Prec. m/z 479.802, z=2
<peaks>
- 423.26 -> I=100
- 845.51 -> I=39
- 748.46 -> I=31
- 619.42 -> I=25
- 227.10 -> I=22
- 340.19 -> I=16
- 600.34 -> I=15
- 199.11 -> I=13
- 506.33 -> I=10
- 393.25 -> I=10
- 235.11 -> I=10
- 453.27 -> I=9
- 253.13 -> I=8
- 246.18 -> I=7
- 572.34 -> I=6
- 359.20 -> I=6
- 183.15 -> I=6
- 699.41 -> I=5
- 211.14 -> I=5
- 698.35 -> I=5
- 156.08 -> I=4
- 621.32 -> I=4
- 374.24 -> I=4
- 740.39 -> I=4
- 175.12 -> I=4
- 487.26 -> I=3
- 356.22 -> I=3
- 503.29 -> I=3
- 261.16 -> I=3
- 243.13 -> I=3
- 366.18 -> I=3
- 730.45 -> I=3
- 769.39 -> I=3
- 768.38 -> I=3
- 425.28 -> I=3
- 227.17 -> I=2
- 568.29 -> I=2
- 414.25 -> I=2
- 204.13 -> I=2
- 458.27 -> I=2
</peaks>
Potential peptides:
* IPEILFVK (very strong)
Chemical formula: C48H79N9O11
Explained intensity: 83%
Backbone bonds with an ion: 6 of 7
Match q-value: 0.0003
Source protein: D-3-phosphoglycerate dehydrogenase (serA, O67741)
Species: Aquifex aeolicus
Measured neutral mass: 957.589 Da
Specificity: one end was not made by the enzyme
Residues whose order the peaks leave open: V7-K8
Peak labels: 423.26: y7++, 845.51: y7+, 748.46: y6+, 619.42: y5+, 227.10: internal PE, 340.19: b3+, 600.34: internal PEILF, 199.11: internal PE-CO, 506.33: y4+, 393.25: y3+, 453.27: b4+, 246.18: y2+, 183.15: a2+, 699.41: internal PEILFV, 211.14: b2+, 374.24: internal ILF, 356.22: internal EIL, 503.29: internal EILF, 261.16: internal LF, 243.13: internal EI, 730.45: y6-H2O+, 425.28: a4+, 227.17: internal IL, 414.25: y7-H2O++

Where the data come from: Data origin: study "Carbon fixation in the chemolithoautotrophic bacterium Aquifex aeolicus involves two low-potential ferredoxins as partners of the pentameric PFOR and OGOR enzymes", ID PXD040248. The sample under study is from Aquifex aeolicus. Peptides were generated by digestion with trypsin. Acquisition: HCD on Q Exactive.